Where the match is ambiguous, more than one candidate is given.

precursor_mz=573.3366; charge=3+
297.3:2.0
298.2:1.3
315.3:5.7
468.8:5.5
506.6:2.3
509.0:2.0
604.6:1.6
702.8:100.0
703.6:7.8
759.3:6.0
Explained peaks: y12(2+) (702.8); y12(3+) (468.8); y13(2+) +I (759.3); y13(3+) (506.6)
Leading candidate: NSIPVSPVRPKPIE(cam)K - 25%; or NSIPVSPVRPK(cam)PIEK - 10%; or something else - 65%
Neutral mass: 1716.988 Da

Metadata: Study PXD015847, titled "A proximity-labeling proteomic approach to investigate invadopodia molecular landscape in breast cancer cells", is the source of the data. This sample is of Homo sapiens origin. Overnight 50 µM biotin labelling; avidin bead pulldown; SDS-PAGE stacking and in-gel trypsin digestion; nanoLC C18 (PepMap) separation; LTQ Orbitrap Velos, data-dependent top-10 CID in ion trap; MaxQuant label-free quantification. Conditions of this sample: strain: MDA-MB-231; material: cells; extract: avidin pulldown of biotinylated proteins. The proteins underwent trypsin digestion. Acquisition was done on LTQ Orbitrap Velos. The fragment scans are low resolution (about ±0.5 m/z).